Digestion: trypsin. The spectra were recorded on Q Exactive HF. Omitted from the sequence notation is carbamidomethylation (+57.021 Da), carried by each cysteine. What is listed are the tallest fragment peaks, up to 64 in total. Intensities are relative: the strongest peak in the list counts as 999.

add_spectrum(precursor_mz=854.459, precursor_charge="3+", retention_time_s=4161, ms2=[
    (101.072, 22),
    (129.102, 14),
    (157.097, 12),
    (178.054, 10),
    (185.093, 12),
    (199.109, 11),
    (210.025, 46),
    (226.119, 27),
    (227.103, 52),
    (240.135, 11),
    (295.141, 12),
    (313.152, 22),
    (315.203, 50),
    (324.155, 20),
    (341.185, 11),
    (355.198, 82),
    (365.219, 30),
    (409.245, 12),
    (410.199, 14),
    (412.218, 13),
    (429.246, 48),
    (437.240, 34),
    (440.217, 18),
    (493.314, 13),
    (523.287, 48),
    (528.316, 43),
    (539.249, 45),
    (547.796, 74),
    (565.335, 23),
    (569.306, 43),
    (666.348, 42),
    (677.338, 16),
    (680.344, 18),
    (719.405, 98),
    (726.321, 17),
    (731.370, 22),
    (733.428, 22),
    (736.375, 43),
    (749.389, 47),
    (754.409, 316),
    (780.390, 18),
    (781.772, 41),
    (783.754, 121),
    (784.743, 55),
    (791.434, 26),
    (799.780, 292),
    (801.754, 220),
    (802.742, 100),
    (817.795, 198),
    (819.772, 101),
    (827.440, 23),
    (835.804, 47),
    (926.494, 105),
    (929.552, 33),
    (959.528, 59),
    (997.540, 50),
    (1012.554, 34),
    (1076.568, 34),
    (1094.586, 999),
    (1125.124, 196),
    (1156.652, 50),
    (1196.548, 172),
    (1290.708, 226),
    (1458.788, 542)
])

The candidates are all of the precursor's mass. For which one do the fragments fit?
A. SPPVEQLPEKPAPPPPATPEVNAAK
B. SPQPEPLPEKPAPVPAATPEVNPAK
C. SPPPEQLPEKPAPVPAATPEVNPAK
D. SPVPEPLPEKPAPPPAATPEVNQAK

SPQPEPLPEKPAPVPAATPEVNPAK, candidate B. Per candidate, the matched b and y ions number 4 for A, 17 for B, 12 for C and 1 for D.

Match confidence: very high, 99%
Peak labels: 101.07 -> imm. Q, 129.10 -> y1-H2O, 157.10 -> a2, 185.09 -> b2, 199.11 -> internal TP, 226.12 -> internal PQ, 227.10 -> internal PE, 240.14 -> internal PAA, 295.14 -> b3-H2O, 313.15 -> b3, 315.20 -> y3, 324.16 -> internal PEP, 341.19 -> internal PAAT, 355.20 -> internal PEK, 365.22 -> internal PAPV, 410.20 -> b4, 412.22 -> y4-NH3, 429.25 -> y4, 437.24 -> internal PEPL, 440.22 -> internal PEVN, 523.29 -> internal PEKPA, 528.32 -> y5, 539.25 -> b5, 547.80 -> y11²⁺, 565.34 -> internal PLPEK, 731.37 -> b7-H2O, 749.39 -> b7, 754.41 -> y7, 926.49 -> y9, 997.54 -> y10, 1076.57 -> y21²⁺, 1094.59 -> y11, 1125.12 -> y22²⁺, 1290.71 -> y13, 1458.79 -> y15